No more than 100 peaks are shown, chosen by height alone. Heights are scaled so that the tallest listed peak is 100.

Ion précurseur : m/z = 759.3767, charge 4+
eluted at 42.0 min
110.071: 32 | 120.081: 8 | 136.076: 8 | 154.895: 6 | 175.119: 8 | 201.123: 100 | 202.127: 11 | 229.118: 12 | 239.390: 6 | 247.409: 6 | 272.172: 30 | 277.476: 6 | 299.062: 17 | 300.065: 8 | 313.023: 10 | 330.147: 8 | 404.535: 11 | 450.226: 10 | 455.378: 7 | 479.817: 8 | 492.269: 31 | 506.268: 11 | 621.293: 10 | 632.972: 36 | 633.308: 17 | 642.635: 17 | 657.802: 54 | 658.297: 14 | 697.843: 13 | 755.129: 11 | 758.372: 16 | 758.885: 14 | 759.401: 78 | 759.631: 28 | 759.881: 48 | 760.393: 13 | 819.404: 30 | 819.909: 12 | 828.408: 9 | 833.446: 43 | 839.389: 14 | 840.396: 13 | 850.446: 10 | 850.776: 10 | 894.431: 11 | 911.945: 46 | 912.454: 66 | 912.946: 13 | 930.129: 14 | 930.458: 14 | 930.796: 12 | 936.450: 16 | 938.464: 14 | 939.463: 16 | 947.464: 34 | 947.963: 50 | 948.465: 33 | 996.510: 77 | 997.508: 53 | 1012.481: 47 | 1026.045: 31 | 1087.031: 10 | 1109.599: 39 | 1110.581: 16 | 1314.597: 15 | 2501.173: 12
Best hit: DIQEHKFIEAGQYNNHLYGTSVQSVR isolated at M+1 - 90%
PTMs: none; Bond coverage: 10 of 25; Protein: Disks large homolog 1 (DLG1, Q12959); Protein positions: 772-797; Species: Homo sapiens; Precursor neutral mass: 3033.478 Da (M+1 peak); Stretches of unproven order: D1-I2, Q3-I8, G11-Q12, Y13-N15, G19-V25
Peak assignments: 110.071 -> H immonium, 120.081 -> F immonium, 136.076 -> Y immonium, 175.119 -> y1, 201.123 -> a2, 202.127 -> a2 13C, 229.118 -> b2, 404.535 -> b10(3+), 506.268 -> b8(2+), 819.404 -> y14(2+), 819.909 -> y14(2+) 13C, 828.408 -> b14-18(2+), 833.446 -> y8, 894.431 -> b15(2+), 911.945 -> y16(2+), 912.454 -> y16(2+) 13C, 938.464 -> y17-18(2+), 947.464 -> y17(2+), 947.963 -> y17(2+) 13C, 948.465 -> y17(2+) 13C2, 996.510 -> y9, 997.508 -> y9 13C, 1109.599 -> y10

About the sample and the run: Material from Homo sapiens was analysed. The protein sample was treated with trypsin for digestion. The fragments were produced by HCD.